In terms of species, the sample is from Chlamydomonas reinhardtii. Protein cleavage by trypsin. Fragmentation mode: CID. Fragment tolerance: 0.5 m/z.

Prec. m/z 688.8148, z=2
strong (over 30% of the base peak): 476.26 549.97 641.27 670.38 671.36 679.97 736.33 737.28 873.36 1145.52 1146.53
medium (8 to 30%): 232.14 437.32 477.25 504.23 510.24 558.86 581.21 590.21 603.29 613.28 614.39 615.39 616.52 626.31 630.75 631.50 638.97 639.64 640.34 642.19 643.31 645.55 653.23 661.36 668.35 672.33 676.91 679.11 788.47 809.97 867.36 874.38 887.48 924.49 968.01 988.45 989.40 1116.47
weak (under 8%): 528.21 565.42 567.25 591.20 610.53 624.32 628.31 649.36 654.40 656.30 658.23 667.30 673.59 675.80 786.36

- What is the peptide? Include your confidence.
  FLQDHPEYDGR - 99%

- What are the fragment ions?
  232.14: y2
510.24: y4
736.33: y6
873.36: y7
437.32: y7^2
988.45: y8
1116.47: y9
558.86: y9^2
615.39: y10^2
504.23: b4
641.27: b5
867.36: b7
1145.52: b9
624.32: b5-17
476.26: a4
613.28: a5
679.97: precursor-18^2
642.19: b5 isotope
737.28: y6 isotope
874.38: y7 isotope
989.40: y8 isotope
1146.53: b9 isotope

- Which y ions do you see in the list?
  y2, y4, y6, y7, y8, y9 and y10.

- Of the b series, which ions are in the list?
  b4, b5, b7 and b9.

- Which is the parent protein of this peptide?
  tripeptidyl-peptidase II (CHLRE_16g675350v5, A0A2K3CVF8), residues 110 to 120.